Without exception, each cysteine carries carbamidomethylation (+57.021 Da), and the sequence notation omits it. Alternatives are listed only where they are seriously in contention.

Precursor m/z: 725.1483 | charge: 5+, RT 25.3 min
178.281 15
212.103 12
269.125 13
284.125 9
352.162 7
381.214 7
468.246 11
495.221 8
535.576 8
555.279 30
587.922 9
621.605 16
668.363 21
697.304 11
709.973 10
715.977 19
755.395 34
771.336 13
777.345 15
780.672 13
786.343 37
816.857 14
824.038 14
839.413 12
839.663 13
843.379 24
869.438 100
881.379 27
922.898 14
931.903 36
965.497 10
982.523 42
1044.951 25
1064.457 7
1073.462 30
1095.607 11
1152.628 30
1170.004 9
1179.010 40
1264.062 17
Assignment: DVHYSHYGRM[+15.9949]CPIETPEGPNIGLINSLSSYAK
Confidence: secure, 98%
Modifications: oxidation on M10
Calculated mass: 3620.7028 Da
Precursor error: +0.6 ppm
Matched intensity: 83%
Bonds covered: 16 of 31
Observed mass: 3620.705 Da
Residues the ladder does not order: D1-H3, Y4-I13, P16-E17, P19-N20, Y30-K32
Ion assignments:
381.214: y3 +YAK
468.246: y4 +S
555.279: y5 +S
668.363: y6 +L
755.395: y7 +S
869.438: y8 +N
982.523: y9 +I
1095.607: y10 +L
1152.628: y11 +G
352.162: b3 +DVH
816.857: b13++
881.379: b14++ +E
587.922: b14+++
931.903: b15++ +T
621.605: b15+++
1044.951: b17++ +PE
1073.462: b18++ +G
715.977: b18+++
1179.010: b20++ +PN
786.343: b20+++
824.038: b21+++ +I
1264.062: b22++ +G
965.497: y9-NH3
922.898: b15-H2O++
1064.457: b18-H2O++
1170.004: b20-H2O++
212.103: PN internal
269.125: GPN internal
284.125: PEG internal
495.221: PEGPN internal

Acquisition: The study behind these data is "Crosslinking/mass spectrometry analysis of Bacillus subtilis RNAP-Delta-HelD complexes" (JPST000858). Sulfo-SDA photo-crosslinking, SDS-PAGE band excision, in-gel digestion, StageTip desalting; 10% injected directly, 90% SEC-fractionated (Superdex Peptide); C18 nanoLC, Orbitrap Fusion Lumos DDA, HCD, charge 3-7+. Sample conditions: organism: Bacillus subtilis; material: purified RNA polymerase complex; genotype: RNAP from helD and rpoE (delta) deletion strain; treatment: delta and HelD added; extract: SEC-enriched crosslinked peptides; fraction: SEC fraction 5. Protein digestion was performed with trypsin. Which instrument? Orbitrap Fusion Lumos.